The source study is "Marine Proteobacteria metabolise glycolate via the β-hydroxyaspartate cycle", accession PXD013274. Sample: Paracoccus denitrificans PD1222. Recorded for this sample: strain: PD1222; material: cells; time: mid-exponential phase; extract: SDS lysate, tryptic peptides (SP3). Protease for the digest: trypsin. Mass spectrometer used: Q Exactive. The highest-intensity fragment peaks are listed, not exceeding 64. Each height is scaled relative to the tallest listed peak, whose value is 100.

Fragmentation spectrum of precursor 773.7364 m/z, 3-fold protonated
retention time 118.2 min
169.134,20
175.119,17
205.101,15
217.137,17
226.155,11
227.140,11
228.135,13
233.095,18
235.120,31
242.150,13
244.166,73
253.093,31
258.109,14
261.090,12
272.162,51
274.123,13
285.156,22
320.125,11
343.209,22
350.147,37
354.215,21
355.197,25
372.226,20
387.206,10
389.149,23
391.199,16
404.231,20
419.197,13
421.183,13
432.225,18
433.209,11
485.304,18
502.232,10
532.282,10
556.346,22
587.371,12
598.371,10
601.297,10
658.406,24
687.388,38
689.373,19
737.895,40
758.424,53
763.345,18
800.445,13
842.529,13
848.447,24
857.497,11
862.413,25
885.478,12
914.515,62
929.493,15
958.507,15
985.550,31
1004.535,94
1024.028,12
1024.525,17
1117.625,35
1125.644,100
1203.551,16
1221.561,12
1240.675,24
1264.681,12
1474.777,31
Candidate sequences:
1. VDGFIC(cam)AVGSGGTLAGVAMALQPK - almost certain
Modified residues: carbamidomethylation on C6; Elemental formula: C101H167N27O31S2; Calculated monoisotopic mass: 2318.1763 Da; Precursor mass error: +4.8 ppm; Matched intensity: 42%; Bond coverage: 14 of 23; Protein: Pyridoxal-5'-phosphate-dependent enzyme, beta subunit (Pden_3861, A1B8T3); Residues: 177-200; Precursor neutral mass: 2318.187 Da; Residues whose order the peaks leave open: V1-F4, C6-A7, G9-T13, P23-K24
What each peak is: 226.16 (y(2)-H2O); 227.14 (y(2)-NH3); 228.14 (internal AVG); 242.15 (internal LAG); 244.17 (y(2)); 272.16 (internal GTL); 274.12 (internal AMA); 320.13 (internal DGF); 354.22 (y(3)-H2O); 355.20 (y(3)-NH3); 372.23 (y(3)); 387.21 (internal AMAL); 391.20 (a(4)); 419.20 (b(4)); 433.21 (internal DGFI); 485.30 (y(4)); 532.28 (b(5)); 556.35 (y(5)); 687.39 (y(6)); 758.42 (y(7)); 763.35 (b(7)); 857.50 (y(8)); 862.41 (b(8)); 914.52 (y(9)); 985.55 (y(10)); 1203.55 (b(13)-H2O); 1221.56 (b(13))